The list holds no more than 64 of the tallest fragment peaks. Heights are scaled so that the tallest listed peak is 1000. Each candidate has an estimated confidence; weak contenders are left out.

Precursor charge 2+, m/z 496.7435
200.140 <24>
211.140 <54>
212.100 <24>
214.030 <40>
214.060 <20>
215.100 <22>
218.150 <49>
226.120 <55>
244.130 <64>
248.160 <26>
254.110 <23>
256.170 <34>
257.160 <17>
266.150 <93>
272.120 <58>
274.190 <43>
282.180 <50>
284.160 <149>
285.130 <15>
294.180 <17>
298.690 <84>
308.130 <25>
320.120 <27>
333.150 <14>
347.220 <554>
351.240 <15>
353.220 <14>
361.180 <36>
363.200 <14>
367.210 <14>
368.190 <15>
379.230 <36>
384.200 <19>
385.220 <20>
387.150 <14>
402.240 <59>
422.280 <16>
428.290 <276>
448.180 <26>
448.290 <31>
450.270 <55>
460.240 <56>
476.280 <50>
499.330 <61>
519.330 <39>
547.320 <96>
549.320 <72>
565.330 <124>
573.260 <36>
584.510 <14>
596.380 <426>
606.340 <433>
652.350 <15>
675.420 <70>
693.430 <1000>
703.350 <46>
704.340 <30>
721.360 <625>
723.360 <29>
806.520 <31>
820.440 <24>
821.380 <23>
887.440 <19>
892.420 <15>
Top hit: DGVDGFQVR, probability 99%
Molecular formula: C42H65N13O15 | Theoretical neutral mass: 991.4723 Da | Intensity explained: 29% | Cleavages seen: 6 of 8 | Source protein: Amino acid transporter heavy chain SLC3A2 (Slc3a2, Q794F9) | Termini: one end was not made by the enzyme | Stretches of unproven order: D1-G2, V8-R9
Fragment ions:
244.130	a3
254.110	b3-H2O
257.160	y2-NH3
272.120	b3
274.190	y2
361.180	y6^2
385.220	y3-NH3
387.150	b4
402.240	y3
448.180	DGFQ internal
549.320	y4
606.340	y5
703.350	y6-H2O
704.340	y6-NH3
721.360	y6
820.440	y7

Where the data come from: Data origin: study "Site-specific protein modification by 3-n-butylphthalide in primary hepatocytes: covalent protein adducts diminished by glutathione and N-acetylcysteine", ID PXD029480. The sample was sourced from Rattus norvegicus. The study compares the hepatotoxicity of 3-n-butylphthalide and its major metabolites in primary human and rat hepatocytes, and maps covalent protein adducts formed by the reactive metabolite 3-OH-NBP. It also tests whether glutathione or N-acetylcysteine reduces these adducts. The single deposited run appears to be a control sample from rat hepatocytes. Proteins were subjected to digestion with trypsin. Mass spectrometer used: Q Exactive HF-X.